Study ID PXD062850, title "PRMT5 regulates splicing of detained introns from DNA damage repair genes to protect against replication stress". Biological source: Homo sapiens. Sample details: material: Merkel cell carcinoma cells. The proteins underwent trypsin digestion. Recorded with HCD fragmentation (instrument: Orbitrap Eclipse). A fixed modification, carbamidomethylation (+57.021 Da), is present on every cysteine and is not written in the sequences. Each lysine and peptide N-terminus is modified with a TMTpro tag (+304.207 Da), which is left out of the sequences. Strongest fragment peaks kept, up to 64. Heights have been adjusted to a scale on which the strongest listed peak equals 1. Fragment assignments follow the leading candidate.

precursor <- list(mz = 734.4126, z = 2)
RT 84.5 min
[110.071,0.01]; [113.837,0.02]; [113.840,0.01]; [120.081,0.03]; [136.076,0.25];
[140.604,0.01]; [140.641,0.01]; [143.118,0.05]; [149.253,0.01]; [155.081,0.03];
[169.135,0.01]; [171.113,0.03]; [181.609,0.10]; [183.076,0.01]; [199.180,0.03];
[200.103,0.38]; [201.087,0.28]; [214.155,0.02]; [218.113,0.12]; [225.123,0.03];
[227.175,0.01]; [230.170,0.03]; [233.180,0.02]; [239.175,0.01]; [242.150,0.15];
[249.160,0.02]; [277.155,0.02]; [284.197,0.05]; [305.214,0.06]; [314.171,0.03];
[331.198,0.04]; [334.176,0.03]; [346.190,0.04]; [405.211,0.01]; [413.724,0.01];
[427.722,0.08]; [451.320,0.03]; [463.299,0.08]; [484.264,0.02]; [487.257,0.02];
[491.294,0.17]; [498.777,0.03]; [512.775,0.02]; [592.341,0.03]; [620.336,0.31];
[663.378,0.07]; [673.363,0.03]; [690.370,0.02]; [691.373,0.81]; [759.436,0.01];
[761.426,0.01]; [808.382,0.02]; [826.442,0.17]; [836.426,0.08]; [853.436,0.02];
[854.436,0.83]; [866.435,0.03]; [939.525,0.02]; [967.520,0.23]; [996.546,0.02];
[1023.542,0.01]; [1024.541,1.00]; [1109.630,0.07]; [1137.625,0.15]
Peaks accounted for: 218.113 (y2 +QA) | 331.198 (y3 +L) | 491.294 (b1 +W) | 620.336 (b2 +E) | 691.373 (b3 +A) | 854.436 (b4 +Y) | 967.520 (b5 +L) | 1024.541 (b6 +G) | 1137.625 (b7 +L) | 200.103 (y2-H2O) | 201.087 (y2-NH3) | 314.171 (y3-NH3) | 673.363 (b3-H2O) | 836.426 (b4-H2O) | 463.299 (a1) | 592.341 (a2) | 663.378 (a3) | 826.442 (a4) | 939.525 (a5) | 996.546 (a6) | 1109.630 (a7) | 143.118 (int(LG-CO)) | 171.113 (int(LG)) | 199.180 (int(LL-CO)) | 214.155 (int(LQ-CO)) | 227.175 (int(LL)) | 242.150 (int(LQ)) | 249.160 (int(YL-CO)) | 277.155 (int(YL)) | 284.197 (int(LGL)) | 334.176 (int(YLG)) | 405.211 (int(AYLG)) | 136.076 (Imm-Y) | 305.214 (intact tag)
Candidates, best first:
- WEAYLGLLQA, probability 99%
Mods: only the fixed ones
Calculated monoisotopic mass: 1466.8094 Da
Precursor mass error: +0.8 ppm
Share of listed intensity explained: 89%
Bond coverage: 8 of 9
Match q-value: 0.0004
Observed mass: 1466.811 Da
Peptide ends: one end was not made by the enzyme